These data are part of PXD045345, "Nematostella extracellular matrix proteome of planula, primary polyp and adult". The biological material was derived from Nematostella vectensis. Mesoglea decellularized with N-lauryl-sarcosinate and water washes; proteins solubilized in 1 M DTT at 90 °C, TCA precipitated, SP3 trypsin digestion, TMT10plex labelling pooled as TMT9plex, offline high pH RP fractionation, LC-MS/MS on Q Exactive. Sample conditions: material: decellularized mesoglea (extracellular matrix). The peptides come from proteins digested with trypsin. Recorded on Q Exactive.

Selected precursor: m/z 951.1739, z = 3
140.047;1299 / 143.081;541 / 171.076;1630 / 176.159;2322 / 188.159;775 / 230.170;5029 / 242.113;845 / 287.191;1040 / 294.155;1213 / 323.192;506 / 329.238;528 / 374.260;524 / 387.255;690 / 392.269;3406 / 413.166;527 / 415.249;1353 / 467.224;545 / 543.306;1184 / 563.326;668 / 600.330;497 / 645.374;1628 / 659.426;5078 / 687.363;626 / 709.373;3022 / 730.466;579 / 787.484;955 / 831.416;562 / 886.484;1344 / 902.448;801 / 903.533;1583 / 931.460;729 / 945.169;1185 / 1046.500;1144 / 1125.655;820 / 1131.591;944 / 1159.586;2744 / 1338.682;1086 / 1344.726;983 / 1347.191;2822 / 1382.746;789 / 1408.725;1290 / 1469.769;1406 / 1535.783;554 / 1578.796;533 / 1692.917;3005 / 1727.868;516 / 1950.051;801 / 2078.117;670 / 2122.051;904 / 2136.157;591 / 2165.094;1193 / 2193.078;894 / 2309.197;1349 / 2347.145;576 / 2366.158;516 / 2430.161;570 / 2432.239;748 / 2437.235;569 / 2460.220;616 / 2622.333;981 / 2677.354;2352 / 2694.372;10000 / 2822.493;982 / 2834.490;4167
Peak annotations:
659.426  y4
730.466  y5
787.484  y6
1125.655  y10
563.326  y10++
1382.746  y13
1692.917  y16
1950.051  y19
2078.117  y21
2309.197  y24
2437.235  y25
287.191  b1
415.249  b2
543.306  b3
600.330  b4
687.363  b5
831.416  b7
902.448  b8
1046.500  b10
1159.586  b11
1469.769  b14
2122.051  b22
2193.078  b23
387.255  a2
1131.591  a11
2165.094  a23
945.169  precursor-H2O+++
242.113  internal GAP[Oxidation]
467.224  internal P[Oxidation]GPAGA
230.170  whole tag
Call: [TMT6plex]-GQQGSSGASGLPGRP[Oxidation]GSP[Oxidation]GPAGAP[Oxidation]GLK[TMT6plex] 0.65